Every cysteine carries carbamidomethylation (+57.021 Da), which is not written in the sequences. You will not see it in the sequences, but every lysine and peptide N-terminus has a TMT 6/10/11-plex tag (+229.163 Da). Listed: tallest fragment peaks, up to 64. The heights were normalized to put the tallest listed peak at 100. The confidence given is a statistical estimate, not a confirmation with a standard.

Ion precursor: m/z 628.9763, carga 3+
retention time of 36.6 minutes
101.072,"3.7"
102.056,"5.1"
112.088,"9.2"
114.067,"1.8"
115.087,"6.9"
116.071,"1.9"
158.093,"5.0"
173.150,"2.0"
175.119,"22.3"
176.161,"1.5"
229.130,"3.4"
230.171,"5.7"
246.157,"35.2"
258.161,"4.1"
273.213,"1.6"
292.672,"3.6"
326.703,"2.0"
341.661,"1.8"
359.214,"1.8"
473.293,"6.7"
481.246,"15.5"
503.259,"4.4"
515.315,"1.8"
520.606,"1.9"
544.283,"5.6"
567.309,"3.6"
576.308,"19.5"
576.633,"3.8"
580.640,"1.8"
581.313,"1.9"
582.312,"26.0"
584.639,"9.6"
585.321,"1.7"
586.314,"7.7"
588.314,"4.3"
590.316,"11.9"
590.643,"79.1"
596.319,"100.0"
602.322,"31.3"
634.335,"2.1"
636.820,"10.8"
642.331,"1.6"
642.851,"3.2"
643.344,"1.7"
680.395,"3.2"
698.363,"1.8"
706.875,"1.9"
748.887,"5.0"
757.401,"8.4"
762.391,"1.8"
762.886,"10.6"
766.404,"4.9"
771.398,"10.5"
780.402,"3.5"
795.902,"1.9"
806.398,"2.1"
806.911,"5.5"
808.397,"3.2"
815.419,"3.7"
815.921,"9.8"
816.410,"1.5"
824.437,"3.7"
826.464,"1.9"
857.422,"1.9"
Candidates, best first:
1) ERS(+79.97)LESSQRQEAR: 0.98
Modified residues: phosphorylation on S3
Calculated mass: 1883.9054 Da
Matched intensity: 46%
Fragment annotation:
101.072,"3.7" [immonium Q]
102.056,"5.1" [immonium E]
112.088,"9.2" [immonium R-NH3]
114.067,"1.8" [?]
115.087,"6.9" [?]
116.071,"1.9" [?]
158.093,"5.0" [y1-NH3]
173.150,"2.0" [?]
175.119,"22.3" [y1]
176.161,"1.5" [?]
229.130,"3.4" [y2-NH3]
230.171,"5.7" [whole tag]
246.157,"35.2" [y2]
258.161,"4.1" [b2^2]
273.213,"1.6" [?]
292.672,"3.6" [b3-H3PO4^2]
326.703,"2.0" [?]
341.661,"1.8" [b3^2]
359.214,"1.8" [b1]
473.293,"6.7" [?]
481.246,"15.5" [y8^2]
503.259,"4.4" [y4]
515.315,"1.8" [b2]
520.606,"1.9" [?]
544.283,"5.6" [?]
567.309,"3.6" [?]
576.308,"19.5" [?]
576.633,"3.8" [?]
580.640,"1.8" [?]
581.313,"1.9" [?]
582.312,"26.0" [?]
584.639,"9.6" [?]
585.321,"1.7" [?]
586.314,"7.7" [?]
588.314,"4.3" [?]
590.316,"11.9" [?]
590.643,"79.1" [?]
596.319,"100.0" [precursor-H3PO4^3]
602.322,"31.3" [?]
634.335,"2.1" [?]
636.820,"10.8" [y11-H3PO4^2]
642.331,"1.6" [y5-NH3]
642.851,"3.2" [b9-H3PO4^2]
643.344,"1.7" [?]
680.395,"3.2" [?]
698.363,"1.8" [?]
706.875,"1.9" [b10-H3PO4^2]
748.887,"5.0" [?]
757.401,"8.4" [?]
762.391,"1.8" [?]
762.886,"10.6" [?]
766.404,"4.9" [?]
771.398,"10.5" [b11-H3PO4^2]
780.402,"3.5" [?]
795.902,"1.9" [?]
806.398,"2.1" [?]
806.911,"5.5" [b12-H3PO4^2]
808.397,"3.2" [?]
815.419,"3.7" [?]
815.921,"9.8" [?]
816.410,"1.5" [?]
824.437,"3.7" [?]
826.464,"1.9" [b5-H3PO4]
857.422,"1.9" [y7-NH3]

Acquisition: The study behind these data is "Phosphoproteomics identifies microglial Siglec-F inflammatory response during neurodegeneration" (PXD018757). The material is from Mus musculus. Conditions of this sample: method: TMT labelled, phosphopeptide enrichment, LC-MS/MS. Protease used: trypsin. Fragmentation: HCD.